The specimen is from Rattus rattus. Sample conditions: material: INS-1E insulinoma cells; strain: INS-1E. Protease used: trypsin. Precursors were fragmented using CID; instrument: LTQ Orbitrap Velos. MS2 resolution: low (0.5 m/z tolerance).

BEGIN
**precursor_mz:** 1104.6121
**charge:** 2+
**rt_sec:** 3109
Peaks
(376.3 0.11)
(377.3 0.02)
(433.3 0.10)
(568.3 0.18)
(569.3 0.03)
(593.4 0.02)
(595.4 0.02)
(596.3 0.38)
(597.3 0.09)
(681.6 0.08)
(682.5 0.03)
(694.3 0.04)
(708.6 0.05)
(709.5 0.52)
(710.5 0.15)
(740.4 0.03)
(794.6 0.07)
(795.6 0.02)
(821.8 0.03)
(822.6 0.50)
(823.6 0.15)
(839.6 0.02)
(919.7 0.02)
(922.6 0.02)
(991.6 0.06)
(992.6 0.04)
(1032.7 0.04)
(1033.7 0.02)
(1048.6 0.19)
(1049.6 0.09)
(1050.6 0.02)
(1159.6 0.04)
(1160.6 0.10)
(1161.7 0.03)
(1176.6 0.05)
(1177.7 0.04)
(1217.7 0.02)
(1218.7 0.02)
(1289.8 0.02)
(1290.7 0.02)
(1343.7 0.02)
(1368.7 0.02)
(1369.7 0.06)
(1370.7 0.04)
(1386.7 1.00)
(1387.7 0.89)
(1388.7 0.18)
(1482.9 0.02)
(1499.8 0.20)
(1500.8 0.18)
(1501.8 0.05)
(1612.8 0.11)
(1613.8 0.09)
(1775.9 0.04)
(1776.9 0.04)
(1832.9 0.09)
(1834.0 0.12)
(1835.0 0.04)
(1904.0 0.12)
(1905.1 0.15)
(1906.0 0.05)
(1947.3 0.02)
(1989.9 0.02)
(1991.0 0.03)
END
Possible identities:
  (+304.21)-AGYIIPLQGPSLTTTESR - high
PTMs: an iTRAQ 8-plex tag on the N-terminus
Error: -0.4 ppm
Bond coverage: 11 of 17
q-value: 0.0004
Precursor neutral mass: 2207.210 Da
Stretches of unproven order: P10-L12, T14-R18
Labelled peaks: 376.3 b1; 377.3 b1 isotope; 433.3 b2; 568.3 a3; 593.4 y5; 596.3 b3; 597.3 b3 isotope; 681.6 a4; 694.3 y6; 709.5 b4; 710.5 b4 isotope; 794.6 a5; 822.6 b5; 823.6 b5 isotope; 991.6 y9; 992.6 y9 isotope; 1032.7 b7; 1033.7 b7 isotope; 1048.6 y10; 1049.6 y10 isotope; 1159.6 y11-17; 1160.6 b8; 1161.7 b8 isotope; 1176.6 y11; 1177.7 y11 isotope; 1217.7 b9; 1218.7 b9 isotope; 1289.8 y12; 1290.7 y12 isotope; 1368.7 y13-18; 1369.7 y13-17; 1370.7 y13-17 isotope; 1386.7 y13; 1387.7 y13 isotope; 1499.8 y14; 1500.8 y14 isotope; 1612.8 y15; 1613.8 y15 isotope; 1775.9 y16; 1776.9 y16 isotope; 1832.9 y17; 1834.0 y17 isotope